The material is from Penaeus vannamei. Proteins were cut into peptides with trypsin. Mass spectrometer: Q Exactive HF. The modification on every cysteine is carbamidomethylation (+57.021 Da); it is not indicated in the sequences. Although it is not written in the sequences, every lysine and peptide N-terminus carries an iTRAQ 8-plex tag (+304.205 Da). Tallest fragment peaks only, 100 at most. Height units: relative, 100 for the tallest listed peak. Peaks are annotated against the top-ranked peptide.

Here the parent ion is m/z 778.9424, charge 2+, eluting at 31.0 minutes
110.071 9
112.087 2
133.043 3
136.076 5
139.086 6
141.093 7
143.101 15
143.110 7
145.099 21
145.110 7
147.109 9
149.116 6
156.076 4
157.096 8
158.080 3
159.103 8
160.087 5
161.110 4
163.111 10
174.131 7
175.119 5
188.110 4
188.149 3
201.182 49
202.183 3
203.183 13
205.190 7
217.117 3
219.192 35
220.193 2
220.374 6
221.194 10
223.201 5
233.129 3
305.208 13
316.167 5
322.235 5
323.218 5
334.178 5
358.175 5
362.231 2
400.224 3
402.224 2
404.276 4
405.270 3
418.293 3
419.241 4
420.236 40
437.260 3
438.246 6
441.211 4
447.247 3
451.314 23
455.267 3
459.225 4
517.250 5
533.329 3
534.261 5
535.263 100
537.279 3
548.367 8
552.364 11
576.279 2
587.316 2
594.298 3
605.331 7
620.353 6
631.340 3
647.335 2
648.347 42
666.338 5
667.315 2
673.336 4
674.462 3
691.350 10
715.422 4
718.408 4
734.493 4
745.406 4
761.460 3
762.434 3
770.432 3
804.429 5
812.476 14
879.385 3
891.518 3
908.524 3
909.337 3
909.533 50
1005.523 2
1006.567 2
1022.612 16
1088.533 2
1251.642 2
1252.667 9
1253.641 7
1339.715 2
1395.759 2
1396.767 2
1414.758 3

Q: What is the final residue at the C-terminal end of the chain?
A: Residue: lysine (K).

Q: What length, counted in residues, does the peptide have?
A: A total of 8 residues.

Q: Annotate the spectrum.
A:
b2+	535.263
y5+	909.533
b3+	648.347
b1+	420.236
y1+	451.314
y6+	1022.612
y4+	812.476
cleaved tag	305.208
y2+	552.364
a3+	620.353
imm(Y)	136.076
b2-H2O+	517.250
internal PPY	358.175
y3+	715.422
b4+	745.406
y5++	455.267
y5-H2O+	891.518
precursor-NH3++	770.432
b6+	1005.523
b7-H2O+	1088.533

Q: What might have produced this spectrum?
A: {"DN(+0.98)LPPYTK": "99%"}

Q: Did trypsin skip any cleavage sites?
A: No.

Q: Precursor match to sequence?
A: Error in ppm: -0.3 (calculated m/z 778.9426).

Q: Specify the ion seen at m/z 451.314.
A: m/z 451.314 corresponds to y1+, i.e. the last residue (K), charge 1+.